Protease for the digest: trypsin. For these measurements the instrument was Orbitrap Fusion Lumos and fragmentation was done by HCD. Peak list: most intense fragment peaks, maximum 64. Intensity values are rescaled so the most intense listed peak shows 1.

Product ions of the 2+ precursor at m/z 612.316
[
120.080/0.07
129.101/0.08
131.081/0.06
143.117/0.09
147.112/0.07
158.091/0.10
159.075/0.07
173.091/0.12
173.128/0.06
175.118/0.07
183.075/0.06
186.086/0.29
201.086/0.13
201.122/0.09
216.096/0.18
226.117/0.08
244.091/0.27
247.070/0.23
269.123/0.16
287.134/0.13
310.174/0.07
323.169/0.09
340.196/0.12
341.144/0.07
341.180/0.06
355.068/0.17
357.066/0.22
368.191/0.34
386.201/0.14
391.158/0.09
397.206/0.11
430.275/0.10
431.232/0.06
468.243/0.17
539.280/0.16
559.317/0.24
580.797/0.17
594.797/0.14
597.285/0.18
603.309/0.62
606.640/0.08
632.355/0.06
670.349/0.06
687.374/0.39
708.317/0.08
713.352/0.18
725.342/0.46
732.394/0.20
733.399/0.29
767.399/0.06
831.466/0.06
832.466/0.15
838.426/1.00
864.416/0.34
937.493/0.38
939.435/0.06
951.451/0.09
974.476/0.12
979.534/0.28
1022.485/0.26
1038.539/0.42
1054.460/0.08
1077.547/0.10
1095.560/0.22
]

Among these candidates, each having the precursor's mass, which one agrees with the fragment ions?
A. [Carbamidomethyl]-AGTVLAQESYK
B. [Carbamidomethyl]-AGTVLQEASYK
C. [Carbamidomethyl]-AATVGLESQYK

Choice B, [Carbamidomethyl]-AGTVLQEASYK. Matched b and y ions by option: 11 for A, 13 for B and 4 for C.

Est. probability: 85%
Fragment matches: y1-H2O (129.10); internal-GT-CO (131.08); y1 (147.11); a2 (158.09); internal-GT (159.08); internal-EA-CO (173.09); internal-TV-CO (173.13); internal-EA-H2O (183.08); b2 (186.09); internal-EA (201.09); internal-TV (201.12); b3-H2O (269.12); b3 (287.13); y2 (310.17); b4-H2O (368.19); b4 (386.20); y3 (397.21); y4 (468.24); y10-H2O^2+ (539.28); y5 (597.29); precursor-H2O^2+ (603.31); y6-NH3 (708.32); y6 (725.34); y7 (838.43); y8 (937.49); y9 (1038.54); y10-H2O (1077.55); y10 (1095.56)